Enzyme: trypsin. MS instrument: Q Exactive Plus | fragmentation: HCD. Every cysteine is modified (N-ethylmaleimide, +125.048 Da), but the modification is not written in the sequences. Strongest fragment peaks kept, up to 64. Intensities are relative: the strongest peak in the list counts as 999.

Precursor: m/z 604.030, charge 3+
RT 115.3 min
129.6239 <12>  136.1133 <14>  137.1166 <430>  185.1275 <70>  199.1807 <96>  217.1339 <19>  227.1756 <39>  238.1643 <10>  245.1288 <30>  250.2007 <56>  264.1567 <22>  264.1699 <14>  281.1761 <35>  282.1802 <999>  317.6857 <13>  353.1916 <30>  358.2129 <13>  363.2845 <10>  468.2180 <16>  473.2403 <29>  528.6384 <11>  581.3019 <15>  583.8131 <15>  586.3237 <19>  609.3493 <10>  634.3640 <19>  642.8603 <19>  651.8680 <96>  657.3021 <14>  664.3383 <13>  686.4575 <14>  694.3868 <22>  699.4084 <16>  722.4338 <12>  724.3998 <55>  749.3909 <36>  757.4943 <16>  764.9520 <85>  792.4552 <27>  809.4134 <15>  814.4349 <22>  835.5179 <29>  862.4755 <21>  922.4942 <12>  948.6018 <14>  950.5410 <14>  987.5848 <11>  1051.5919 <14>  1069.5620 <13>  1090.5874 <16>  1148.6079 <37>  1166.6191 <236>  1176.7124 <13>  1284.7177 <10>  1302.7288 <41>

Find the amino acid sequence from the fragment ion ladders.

A precursor at m/z 604.030 with charge 3+ means a neutral mass of 1809.068 Da.

The y series goes from the C-terminus, and its starting value is water plus a proton (19.018):
y1 185.1275: +166.1097 = R(+10.01)
y2 282.1802: +97.0527 = P
y? 634.3640: +352.1838 = an unresolved gap
y? 749.3909: +115.0269 = D
y? 862.4755: +113.0846 = L/I
y? 1090.5874: +228.1119 = a gap that may be D + L/I, or E + V, or M + P (this step gives no order)
Difference between MH+ and the last y ion: 719.49 = an unresolved gap

b ions, from the N-terminus, starting at a proton (1.007):
b2 227.1756: +226.1683 = perhaps L/I + L/I
b3 363.2845: +136.1089 = K(+8.01)
b? 835.5179: +472.2334 = an unresolved gap
b? 948.6018: +113.0839 = L/I
b? 1176.7124: +228.1106 = a gap that may be D + L/I, or E + V, or M + P (this step gives no order)

b 363.2845 plus y 1090.5874 differs from the neutral mass plus two protons by 357.21 = an unresolved gap
b 835.5179 plus y 1090.5874 differs from the neutral mass plus two protons by 115.02 = D

These steps get as far as [gap 226.1683]K(+8.01)[gap 357.21]DLLD[gap 352.1838]PR(+10.01), leaving the gaps open. L is written for L/I.

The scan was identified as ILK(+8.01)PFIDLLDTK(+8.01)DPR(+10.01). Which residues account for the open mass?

226.1683 Da is IL, whose residues add up to 226.168.
357.21 Da is PFI, whose residues add up to 357.205.
352.1838 Da is TK(+8.01)D, whose residues add up to 352.184.
Whole peptide: calculated 1809.061 Da, measured 1809.068.

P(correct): 99%
Matched peaks: y1 185.1275, a2 199.1807, int PF-CO 217.1339, b2 227.1756, int TK(+8.01) 238.1643, int PF 245.1288, int LK(+8.01) 250.2007, y2-H2O 264.1699, y2 282.1802, y5++ 317.6857, int DTK(+8.01) 353.1916, int PFI 358.2129, b3 363.2845, int DTK(+8.01)D 468.2180, int PFID 473.2403, y13+++ 528.6384, int PFIDL 586.3237, y5 634.3640, int PFIDLL 699.4084, y12++ 724.3998, y6 749.3909, b13++ 764.9520, y13++ 792.4552, b7 835.5179, y7 862.4755, b8 948.6018, y9 1090.5874, b10 1176.7124